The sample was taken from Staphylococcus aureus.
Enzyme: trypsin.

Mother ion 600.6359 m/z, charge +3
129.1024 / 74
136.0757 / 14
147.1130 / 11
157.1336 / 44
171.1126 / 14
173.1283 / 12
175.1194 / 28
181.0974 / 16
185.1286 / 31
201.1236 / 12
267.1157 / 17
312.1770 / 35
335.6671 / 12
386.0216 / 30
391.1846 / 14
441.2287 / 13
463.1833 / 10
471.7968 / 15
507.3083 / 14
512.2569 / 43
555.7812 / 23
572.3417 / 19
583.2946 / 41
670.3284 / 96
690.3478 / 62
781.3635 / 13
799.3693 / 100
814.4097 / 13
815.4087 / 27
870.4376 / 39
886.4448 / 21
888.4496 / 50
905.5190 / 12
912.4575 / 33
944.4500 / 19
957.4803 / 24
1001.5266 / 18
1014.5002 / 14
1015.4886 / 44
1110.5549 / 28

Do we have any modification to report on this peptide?
None to report.

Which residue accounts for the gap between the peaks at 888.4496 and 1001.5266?
Observed 113.0770, residue mass 113.0841, matched to leucine or isoleucine (L/I).

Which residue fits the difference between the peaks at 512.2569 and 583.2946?
The observed gap, 71.0377, agrees with the residue mass of alanine (A), 71.0371.

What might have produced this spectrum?
1) KVADFEPTIESAAEHR [0.99]

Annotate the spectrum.
799.37 [y7], 670.33 [y6], 690.35 [b6], 888.45 [b8], 512.26 [y4], 583.29 [y5], 870.44 [b8-H2O], 312.18 [y2], 912.46 [y8], 175.12 [y1], 1110.55 [y10], 555.78 [y10²⁺], 1001.53 [b9], 171.11 [VA internal], 391.18 [y7-H2O²⁺], 781.36 [y7-H2O], 335.67 [y6²⁺], 463.18 [ADFE internal]

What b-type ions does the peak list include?
b6, b8 and b9.

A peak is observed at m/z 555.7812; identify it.
m/z 555.7812 = y10²⁺; the last 10 residues (PTIESAAEHR), charge 2+.

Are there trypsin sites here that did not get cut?
1, on the C-terminal side of K1.